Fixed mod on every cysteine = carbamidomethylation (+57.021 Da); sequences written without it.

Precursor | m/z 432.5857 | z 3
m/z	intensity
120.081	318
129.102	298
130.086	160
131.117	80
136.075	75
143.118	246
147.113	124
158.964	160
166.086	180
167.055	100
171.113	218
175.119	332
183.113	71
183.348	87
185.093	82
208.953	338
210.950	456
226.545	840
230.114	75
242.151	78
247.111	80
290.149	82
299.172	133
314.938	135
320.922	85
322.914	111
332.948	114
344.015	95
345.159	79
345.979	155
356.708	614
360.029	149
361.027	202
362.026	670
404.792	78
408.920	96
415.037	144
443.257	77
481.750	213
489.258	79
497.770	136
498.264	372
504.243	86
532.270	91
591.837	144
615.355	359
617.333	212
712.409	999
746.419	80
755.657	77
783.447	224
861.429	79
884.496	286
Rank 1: LGLQTAPPKTNR
Est. probability: 99%
Other contenders: nothing close
Chemical formula: C56H98N18O17
Calculated monoisotopic mass: 1294.7357 Da
Precursor mass error: -0.4 ppm
Cleavages seen: 7 of 11
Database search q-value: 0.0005
From protein: 40S ribosomal protein S24 (FOMPIDRAFT_1114147, S8EGT4)
Position in protein: 98-109
Neutral mass: 1294.735 Da
Order not fixed by the main ion series: L3-Q4, P8-N11
Ion assignments:
120.081	318	unassigned
129.102	298	unassigned
130.086	160	unassigned
131.117	80	unassigned
136.075	75	unassigned
143.118	246	a2
147.113	124	unassigned
158.964	160	unassigned
166.086	180	unassigned
167.055	100	unassigned
171.113	218	b2
175.119	332	y1
183.113	71	unassigned
183.348	87	unassigned
185.093	82	unassigned
208.953	338	unassigned
210.950	456	unassigned
226.545	840	unassigned
230.114	75	unassigned
242.151	78	unassigned
247.111	80	unassigned
290.149	82	unassigned
299.172	133	y5-H2O++
314.938	135	unassigned
320.922	85	unassigned
322.914	111	unassigned
332.948	114	unassigned
344.015	95	unassigned
345.159	79	unassigned
345.979	155	unassigned
356.708	614	y6++
360.029	149	unassigned
361.027	202	unassigned
362.026	670	unassigned
404.792	78	unassigned
408.920	96	unassigned
415.037	144	unassigned
443.257	77	unassigned
481.750	213	unassigned
489.258	79	unassigned
497.770	136	y9-H2O++
498.264	372	y9-NH3++
504.243	86	unassigned
532.270	91	unassigned
591.837	144	y11++
615.355	359	y5
617.333	212	unassigned
712.409	999	y6
746.419	80	unassigned
755.657	77	unassigned
783.447	224	y7
861.429	79	unassigned
884.496	286	y8

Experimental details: Organism(s): Fomitopsis pinicola. Digest: trypsin. MS instrument: Orbitrap Exploris 480.